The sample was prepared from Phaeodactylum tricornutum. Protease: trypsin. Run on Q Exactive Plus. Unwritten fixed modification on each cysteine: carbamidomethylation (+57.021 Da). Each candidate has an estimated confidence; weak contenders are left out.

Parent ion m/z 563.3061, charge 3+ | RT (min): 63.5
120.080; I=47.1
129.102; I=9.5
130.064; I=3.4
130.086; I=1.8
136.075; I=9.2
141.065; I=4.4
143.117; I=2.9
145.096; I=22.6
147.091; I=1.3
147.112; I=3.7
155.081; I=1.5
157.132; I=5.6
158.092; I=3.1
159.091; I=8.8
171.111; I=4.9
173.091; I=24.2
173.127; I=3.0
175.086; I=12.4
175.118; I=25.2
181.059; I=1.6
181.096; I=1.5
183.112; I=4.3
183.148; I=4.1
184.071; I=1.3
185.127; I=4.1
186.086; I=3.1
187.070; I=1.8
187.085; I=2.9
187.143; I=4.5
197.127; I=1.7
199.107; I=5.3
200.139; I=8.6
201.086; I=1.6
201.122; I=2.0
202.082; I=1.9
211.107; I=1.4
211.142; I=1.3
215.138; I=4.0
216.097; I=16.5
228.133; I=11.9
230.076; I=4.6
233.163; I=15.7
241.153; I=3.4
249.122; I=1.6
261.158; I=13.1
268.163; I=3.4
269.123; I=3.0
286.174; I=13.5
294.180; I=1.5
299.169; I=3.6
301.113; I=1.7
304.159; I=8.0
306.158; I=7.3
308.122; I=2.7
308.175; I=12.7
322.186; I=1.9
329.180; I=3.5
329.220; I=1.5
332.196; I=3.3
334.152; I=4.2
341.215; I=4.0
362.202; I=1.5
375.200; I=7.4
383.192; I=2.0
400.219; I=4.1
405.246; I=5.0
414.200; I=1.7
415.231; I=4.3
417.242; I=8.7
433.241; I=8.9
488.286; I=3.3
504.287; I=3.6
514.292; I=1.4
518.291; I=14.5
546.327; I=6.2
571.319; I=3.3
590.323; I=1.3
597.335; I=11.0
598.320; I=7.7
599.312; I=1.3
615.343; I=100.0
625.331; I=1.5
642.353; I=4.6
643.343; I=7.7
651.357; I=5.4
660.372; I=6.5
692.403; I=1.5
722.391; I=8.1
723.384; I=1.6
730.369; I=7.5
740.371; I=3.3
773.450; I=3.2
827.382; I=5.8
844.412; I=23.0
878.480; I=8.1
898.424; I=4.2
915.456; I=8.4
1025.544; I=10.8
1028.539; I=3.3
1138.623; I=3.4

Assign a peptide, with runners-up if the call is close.
TALFLNLANDPTIER
Match confidence: 0.99

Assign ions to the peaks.
175.118 (y1), 304.159 (y2), 417.242 (y3), 518.291 (y4), 615.343 (y5), 308.175 (y5++), 730.369 (y6), 844.412 (y7), 915.456 (y8), 1028.539 (y9), 173.091 (b2), 286.174 (b3), 433.241 (b4), 546.327 (b5), 660.372 (b6), 773.450 (b7), 158.092 (y1-NH3), 400.219 (y3-NH3), 597.335 (y5-H2O), 598.320 (y5-NH3), 299.169 (y5-H2O++), 827.382 (y7-NH3), 414.200 (y7-NH3++), 898.424 (y8-NH3), 155.081 (b2-H2O), 268.163 (b3-H2O), 415.231 (b4-H2O), 642.353 (b6-H2O), 643.343 (b6-NH3), 145.096 (a2), 405.246 (a4), 157.132 (internal AL-CO), 171.111 (internal PT-CO), 181.096 (internal PT-H2O), 185.127 (internal AL), 186.086 (internal AN), 187.143 (internal TI-CO), 197.127 (internal TI-H2O), 199.107 (internal PT), 200.139 (internal LN-CO), 202.082 (internal ND-CO), 215.138 (internal TI), 228.133 (internal LN), 230.076 (internal ND), 233.163 (internal LF-CO), 261.158 (internal LF), 301.113 (internal AND), 332.196 (internal ALF), 341.215 (internal LNL), 375.200 (internal FLN), 488.286 (internal LFLN), 120.080 (Imm-F)

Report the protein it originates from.
Vacuolar proton pump subunit B (PHATRDRAFT_24978, B7FQQ8), residues 242 to 256.

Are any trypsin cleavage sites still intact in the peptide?
Zero missed sites.

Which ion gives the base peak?
At m/z 615.343 the ion is y5, which denotes the last 5 residues (PTIER), charge 1+.

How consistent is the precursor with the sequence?
m/z calculated: 563.3053. Resulting error: +1.4 ppm.